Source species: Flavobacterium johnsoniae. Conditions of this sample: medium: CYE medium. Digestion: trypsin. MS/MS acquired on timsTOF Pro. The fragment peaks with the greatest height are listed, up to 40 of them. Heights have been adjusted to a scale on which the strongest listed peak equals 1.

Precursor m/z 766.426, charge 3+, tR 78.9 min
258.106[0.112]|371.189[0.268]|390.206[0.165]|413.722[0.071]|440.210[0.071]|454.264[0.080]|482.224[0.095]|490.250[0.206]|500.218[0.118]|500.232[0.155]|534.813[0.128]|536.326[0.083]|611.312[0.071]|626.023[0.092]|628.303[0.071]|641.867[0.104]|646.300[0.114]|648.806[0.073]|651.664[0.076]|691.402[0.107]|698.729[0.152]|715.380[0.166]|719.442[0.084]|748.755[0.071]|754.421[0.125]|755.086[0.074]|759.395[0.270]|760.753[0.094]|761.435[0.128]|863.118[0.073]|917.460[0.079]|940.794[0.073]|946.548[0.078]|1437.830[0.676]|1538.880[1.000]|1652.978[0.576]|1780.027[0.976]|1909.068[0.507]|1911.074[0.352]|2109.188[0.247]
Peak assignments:
m/z 258.106: b3-H2O
m/z 371.189: b4-H2O
m/z 500.232: b5-H2O
m/z 534.813: y8++
m/z 628.303: b6-H2O
m/z 646.300: b6
m/z 759.395: b7
m/z 760.753: prec-NH3+++
m/z 761.435: y13-NH3++
m/z 917.460: b9
m/z 1437.830: y12
m/z 1538.880: y13
m/z 1780.027: y15
m/z 1909.068: y16
m/z 2109.188: y18
Suggested sequence: TSSLEQLTGVVNPLIWEVRR (prob. 90%)
Mods: none | Formula: C102H169N29O31 | Theoretical neutral mass: 2296.2539 Da | Intensity explained: 60% | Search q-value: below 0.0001 | Source protein: Starch-binding associating with outer membrane (SAMN05444388_102377, A0A1M5J402) | Location: 462-481 | Organism: Flavobacterium johnsoniae | Observed mass: 2296.256 Da